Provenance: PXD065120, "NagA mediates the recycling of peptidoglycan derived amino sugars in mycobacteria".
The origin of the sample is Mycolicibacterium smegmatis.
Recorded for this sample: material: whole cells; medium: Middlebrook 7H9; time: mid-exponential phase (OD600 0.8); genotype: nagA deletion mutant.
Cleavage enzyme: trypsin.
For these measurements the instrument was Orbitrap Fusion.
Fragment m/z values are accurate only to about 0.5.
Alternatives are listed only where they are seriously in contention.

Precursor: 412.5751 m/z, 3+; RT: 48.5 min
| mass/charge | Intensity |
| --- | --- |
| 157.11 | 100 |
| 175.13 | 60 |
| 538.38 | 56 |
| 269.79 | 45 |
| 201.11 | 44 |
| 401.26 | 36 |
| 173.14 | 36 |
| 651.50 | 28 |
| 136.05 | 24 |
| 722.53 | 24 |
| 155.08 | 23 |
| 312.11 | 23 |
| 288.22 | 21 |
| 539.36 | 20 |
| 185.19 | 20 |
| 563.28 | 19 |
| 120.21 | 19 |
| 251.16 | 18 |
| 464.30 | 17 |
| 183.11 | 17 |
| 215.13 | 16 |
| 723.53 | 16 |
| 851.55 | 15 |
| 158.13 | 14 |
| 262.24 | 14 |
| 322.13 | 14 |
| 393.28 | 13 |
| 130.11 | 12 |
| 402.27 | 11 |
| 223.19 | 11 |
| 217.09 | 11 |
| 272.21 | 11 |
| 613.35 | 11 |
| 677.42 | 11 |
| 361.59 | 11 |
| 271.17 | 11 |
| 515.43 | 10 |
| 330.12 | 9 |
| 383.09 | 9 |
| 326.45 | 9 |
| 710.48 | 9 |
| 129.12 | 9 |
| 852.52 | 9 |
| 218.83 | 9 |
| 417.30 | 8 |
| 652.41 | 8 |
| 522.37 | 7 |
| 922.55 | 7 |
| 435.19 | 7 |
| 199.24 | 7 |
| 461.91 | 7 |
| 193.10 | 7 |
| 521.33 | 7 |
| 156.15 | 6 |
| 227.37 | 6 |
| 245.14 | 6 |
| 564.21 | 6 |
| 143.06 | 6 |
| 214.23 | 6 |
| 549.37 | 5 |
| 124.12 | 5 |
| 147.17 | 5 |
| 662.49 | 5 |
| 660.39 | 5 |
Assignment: ALEAEAIHIIR, 99%
Modifications: none
Elemental formula: C55H94N16O16
Monoisotopic mass: 1234.7034 Da
Precursor error: +0.1 ppm
Cleavages seen: 9 of 10
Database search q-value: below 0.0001
Taxon: Mycolicibacterium smegmatis
Measured neutral mass: 1234.703 Da
Residues the ladder does not order: A1-L2
Interpreted peaks: 157.11 [y1-H2O or a2]; 175.13 [y1]; 538.38 [y4]; 269.79 [y4++]; 201.11 [y3++]; 401.26 [y3]; 651.50 [y5]; 722.53 [y6]; 288.22 [y2]; 539.36 [y4 isotope]; 185.19 [b2]; 851.55 [y7]; 402.27 [y3 isotope]; 271.17 [y2-NH3]; 326.45 [y5++]; 852.52 [y7 isotope]; 417.30 [y7-H2O++]; 652.41 [y5 isotope]; 522.37 [b10-H2O++]; 922.55 [y8]; 461.91 [y8++]; 521.33 [y4-NH3]